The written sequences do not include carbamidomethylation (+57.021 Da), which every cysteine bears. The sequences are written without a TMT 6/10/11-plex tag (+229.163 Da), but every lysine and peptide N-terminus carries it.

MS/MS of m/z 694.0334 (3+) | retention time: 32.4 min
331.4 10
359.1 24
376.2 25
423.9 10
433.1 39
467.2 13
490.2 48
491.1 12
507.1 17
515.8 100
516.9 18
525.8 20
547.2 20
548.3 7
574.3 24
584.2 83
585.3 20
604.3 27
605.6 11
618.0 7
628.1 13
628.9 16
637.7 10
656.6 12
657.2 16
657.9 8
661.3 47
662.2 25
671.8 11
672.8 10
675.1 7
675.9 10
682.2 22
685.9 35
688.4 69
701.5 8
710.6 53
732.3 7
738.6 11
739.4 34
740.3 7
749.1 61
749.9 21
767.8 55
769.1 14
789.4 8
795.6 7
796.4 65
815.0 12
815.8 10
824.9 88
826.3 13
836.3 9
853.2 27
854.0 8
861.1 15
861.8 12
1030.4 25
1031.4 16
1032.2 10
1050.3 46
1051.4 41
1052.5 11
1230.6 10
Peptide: EPQPSGPQPSGGAGGGGGK (very high)
Chemical formula: C82[13C]8H144N24[15N]2O30
Precursor mass error: +1.6 ppm
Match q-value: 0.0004
Source protein: Mitochondrial inner membrane m-AAA protease component AFG3L2 (Afg3l2, Q8JZQ2)
Position in protein: 98-116
Order taken from the database: P2-Q3, P4-S5, P7-Q8
Identified fragments: 376.2 y1, 433.1 y2, 490.2 y3, 547.2 y4, 604.3 y5, 661.3 y6, 732.3 y7, 789.4 y8, 423.9 y9++, 467.2 y10++, 1030.4 y11, 515.8 y11++, 628.1 y13++, 657.2 y14++, 749.1 y16++, 861.8 y18++, 359.1 b1, 584.2 b3, 1050.3 b8, 574.3 b9++, 618.0 b10++, 675.1 b12++, 710.6 b13++, 767.8 b15++, 796.4 b16++, 701.5 b13-H2O++, 491.1 y3 iso1, 548.3 y4 iso1, 585.3 b3 iso1, 662.2 y6 iso1, 1031.4 y11 iso1

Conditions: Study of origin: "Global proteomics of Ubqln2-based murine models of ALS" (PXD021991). The study covers Homo sapiens and Mus musculus. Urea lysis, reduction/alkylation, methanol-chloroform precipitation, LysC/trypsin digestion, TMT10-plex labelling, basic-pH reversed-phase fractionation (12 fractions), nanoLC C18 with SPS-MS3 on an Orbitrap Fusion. Sample details: material: hippocampus; tmt channels: Ubqln2 knockout and wild type littermates mixed; method: TMT10-plex SPS-MS3, Orbitrap Fusion; fraction: 9. Enzymatic digestion was performed using trypsin. The fragmentation method was CID. MS2 resolution: low (0.5 m/z tolerance).